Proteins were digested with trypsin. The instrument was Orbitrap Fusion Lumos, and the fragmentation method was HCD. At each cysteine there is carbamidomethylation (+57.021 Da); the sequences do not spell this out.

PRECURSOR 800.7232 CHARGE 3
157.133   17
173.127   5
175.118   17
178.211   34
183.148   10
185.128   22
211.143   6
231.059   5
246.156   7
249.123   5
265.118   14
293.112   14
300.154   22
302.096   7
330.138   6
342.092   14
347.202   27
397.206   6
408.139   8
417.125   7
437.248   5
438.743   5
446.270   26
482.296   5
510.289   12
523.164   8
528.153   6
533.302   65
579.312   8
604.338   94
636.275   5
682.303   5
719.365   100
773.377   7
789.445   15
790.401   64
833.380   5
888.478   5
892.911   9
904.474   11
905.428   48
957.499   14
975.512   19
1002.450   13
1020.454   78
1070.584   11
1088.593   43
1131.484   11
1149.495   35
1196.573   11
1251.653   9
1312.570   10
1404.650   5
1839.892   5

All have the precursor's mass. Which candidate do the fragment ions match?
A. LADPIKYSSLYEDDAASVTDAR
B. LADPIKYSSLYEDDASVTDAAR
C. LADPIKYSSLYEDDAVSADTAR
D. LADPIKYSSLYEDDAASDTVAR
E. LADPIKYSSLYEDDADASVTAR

Final answer: E, LADPIKYSSLYEDDADASVTAR.

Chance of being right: 0.99
Peak annotations: 157.133: a2; 175.118: y1; 183.148: int PI-CO; 185.128: b2; 211.143: int PI; 231.059: int DD; 246.156: y2; 265.118: int YE-CO; 293.112: int YE; 300.154: b3; 302.096: int DDA; 347.202: y3; 397.206: b4; 408.139: int YED; 417.125: int DDAD; 446.270: y4; 482.296: a5; 510.289: b5; 523.164: int YEDD; 533.302: y5; 604.338: y6; 719.365: y7; 773.377: y8-NH3; 790.401: y8; 888.478: b8; 905.428: y9; 957.499: b9-H2O; 975.512: b9; 1002.450: y10-H2O; 1020.454: y10; 1070.584: b10-H2O; 1088.593: b10; 1131.484: y11-H2O; 1149.495: y11; 1251.653: b11; 1312.570: y12